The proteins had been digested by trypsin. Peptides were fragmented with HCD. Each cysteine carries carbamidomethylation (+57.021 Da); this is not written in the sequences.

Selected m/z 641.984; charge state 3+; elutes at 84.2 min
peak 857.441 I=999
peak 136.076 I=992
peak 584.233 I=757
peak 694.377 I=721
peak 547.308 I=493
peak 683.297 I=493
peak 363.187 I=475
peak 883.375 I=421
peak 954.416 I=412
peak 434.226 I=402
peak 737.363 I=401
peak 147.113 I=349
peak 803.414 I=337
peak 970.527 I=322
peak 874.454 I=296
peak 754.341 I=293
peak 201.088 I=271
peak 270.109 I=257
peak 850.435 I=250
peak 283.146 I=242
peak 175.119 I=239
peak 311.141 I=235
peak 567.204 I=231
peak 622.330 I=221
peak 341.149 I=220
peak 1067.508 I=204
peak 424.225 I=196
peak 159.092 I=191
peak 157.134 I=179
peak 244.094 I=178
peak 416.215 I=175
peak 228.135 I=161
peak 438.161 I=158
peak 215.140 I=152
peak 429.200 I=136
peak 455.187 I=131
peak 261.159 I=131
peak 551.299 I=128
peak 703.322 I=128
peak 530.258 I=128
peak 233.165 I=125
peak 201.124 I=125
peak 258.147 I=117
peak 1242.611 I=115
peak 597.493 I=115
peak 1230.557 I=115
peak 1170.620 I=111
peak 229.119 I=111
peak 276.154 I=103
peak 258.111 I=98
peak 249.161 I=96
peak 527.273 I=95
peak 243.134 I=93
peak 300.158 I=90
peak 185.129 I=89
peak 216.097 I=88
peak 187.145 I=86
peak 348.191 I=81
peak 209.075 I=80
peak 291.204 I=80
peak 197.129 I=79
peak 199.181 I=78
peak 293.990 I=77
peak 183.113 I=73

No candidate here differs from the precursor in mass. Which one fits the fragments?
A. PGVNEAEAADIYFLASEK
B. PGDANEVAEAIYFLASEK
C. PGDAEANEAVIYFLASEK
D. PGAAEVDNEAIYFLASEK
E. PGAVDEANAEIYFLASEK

B, sequence PGDANEVAEAIYFLASEK. Matched fragment ions of the b and y series: 11 for A, 19 for B, 13 for C, 14 for D and 13 for E.

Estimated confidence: confident, 99%
What each peak is: y1 147.113, y2 276.154, y3 363.187, y4 434.226, y5 547.308, y6 694.377, y7 857.441, y8 970.527, y10 1170.620, b3 270.109, b4 341.149, b5 455.187, b6 584.233, b7 683.297, b8 754.341, b9 883.375, b10 954.416, b11 1067.508, b12 1230.557, y2-H2O 258.147, y4-H2O 416.215, b5-NH3 438.161, b6-NH3 567.204, int(AI-CO) 157.134, int(AI) 185.129, int(AE) 201.088, int(EV-CO) 201.124, int(NE-CO) 216.097, int(EV) 229.119, int(FL-CO) 233.165, int(NE) 244.094, int(FL) 261.159, int(YF-CO) 283.146, int(EVA) 300.158, int(YF) 311.141, int(AIY) 348.191, int(IYF) 424.225, int(EVAE) 429.200, Y immonium 136.076